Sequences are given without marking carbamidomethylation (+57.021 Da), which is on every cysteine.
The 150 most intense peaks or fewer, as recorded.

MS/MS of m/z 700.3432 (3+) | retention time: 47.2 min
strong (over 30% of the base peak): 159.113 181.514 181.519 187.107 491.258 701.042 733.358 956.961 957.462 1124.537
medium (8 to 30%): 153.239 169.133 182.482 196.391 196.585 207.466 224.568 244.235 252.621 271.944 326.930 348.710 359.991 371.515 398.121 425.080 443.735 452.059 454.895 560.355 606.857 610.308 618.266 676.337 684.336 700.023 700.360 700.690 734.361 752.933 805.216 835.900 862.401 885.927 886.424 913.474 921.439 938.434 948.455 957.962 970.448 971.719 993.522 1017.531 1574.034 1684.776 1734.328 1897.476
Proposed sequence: SVAATFRFDELEGGGAGTTGR (90%)
Mods: none
Intensity explained: 48%
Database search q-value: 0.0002
Protein: Uncharacterized protein (CHLRE_01g012800v5, A8HPD5)
Protein positions: 351-371
Taxon: Chlamydomonas reinhardtii
Precursor neutral mass: 2098.008 Da
Residues whose order the peaks leave open: S1-V2, T5-E10, G14-A16, G17-R21
Ion assignments: 159.113 = a2; 187.107 = b2; 491.258 = y5; 610.308 = b11-H2O++; 676.337 = y8; 733.358 = y9; 734.361 = y9 iso1; 862.401 = y10; 885.927 = y17++; 886.424 = y17++ iso1; 921.439 = y18++; 948.455 = y19-NH3++; 956.961 = y19++; 957.462 = y19++ iso1; 957.962 = y19++ iso2; 1124.537 = b10

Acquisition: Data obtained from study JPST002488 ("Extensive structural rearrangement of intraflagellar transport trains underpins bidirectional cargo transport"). The biological material was derived from Chlamydomonas reinhardtii. Experimental condition: strain: CC-4422 (dhc1b-3, mt+); genotype: dhc1b-3 temperature-sensitive dynein-2 heavy chain mutant; material: cilia; treatment: 34 °C for 10 hours, in situ DSSO cross-linking; medium: Tris-acetate-phosphate (TAP); extract: DSSO cross-linked peptides, size exclusion chromatography fraction; fraction: SEC C4. Digestion: trypsin. Note that the instrument was Orbitrap Eclipse.